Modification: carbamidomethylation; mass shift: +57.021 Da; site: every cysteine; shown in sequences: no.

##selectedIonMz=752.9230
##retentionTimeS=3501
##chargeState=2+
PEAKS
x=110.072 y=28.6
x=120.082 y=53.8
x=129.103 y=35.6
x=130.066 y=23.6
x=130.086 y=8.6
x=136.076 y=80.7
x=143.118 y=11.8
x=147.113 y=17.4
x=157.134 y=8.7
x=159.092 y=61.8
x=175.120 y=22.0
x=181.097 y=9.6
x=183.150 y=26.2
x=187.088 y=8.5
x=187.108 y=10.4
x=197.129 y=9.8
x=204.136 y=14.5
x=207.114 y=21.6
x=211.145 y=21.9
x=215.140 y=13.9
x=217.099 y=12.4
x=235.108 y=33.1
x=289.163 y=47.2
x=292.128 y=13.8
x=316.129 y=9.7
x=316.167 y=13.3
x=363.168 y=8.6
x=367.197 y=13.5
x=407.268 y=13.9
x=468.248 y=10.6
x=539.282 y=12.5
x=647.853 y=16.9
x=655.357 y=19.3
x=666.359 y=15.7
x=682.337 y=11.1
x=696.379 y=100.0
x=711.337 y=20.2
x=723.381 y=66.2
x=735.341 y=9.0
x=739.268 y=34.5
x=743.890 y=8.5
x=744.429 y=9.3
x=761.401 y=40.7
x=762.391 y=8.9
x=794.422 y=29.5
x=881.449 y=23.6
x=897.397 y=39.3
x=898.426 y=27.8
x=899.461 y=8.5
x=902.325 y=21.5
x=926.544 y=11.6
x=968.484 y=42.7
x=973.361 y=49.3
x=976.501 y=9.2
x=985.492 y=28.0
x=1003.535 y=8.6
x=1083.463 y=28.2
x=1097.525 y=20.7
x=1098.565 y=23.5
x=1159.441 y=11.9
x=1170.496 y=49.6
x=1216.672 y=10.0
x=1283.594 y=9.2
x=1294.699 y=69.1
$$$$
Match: LPPVLSHPIFDNR
Confidence in the match: 0.99
PTMs: none
Chemical formula: C70H109N19O18
Theoretical neutral mass: 1503.8198 Da
Share of listed intensity explained: 32%
Bonds covered: 7 of 12
Neutral mass: 1503.831 Da
Assigned peaks: 110.07 imm H, 120.08 imm F, 175.12 y1, 183.15 a2, 211.15 b2, 289.16 y2, 407.27 b4, 647.85 y11++, 696.38 y12++, 761.40 y6, 985.49 y8, 1098.57 y9, 1216.67 b11, 1294.70 y11
Looks chimeric with: FSVSGEGEGDATYGK, 2+, precursor 752.34. Ions: 147.11 y1, 204.14 y2, 235.11 b2, 367.20 y3, 468.25 y4, 539.28 y5, 711.34 y7, 897.40 y9, 1083.46 y11, 1170.50 y12

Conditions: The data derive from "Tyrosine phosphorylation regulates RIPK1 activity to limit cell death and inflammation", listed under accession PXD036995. Sample organism: Homo sapiens. The proteins had been digested by trypsin. Acquired on Orbitrap Fusion with HCD.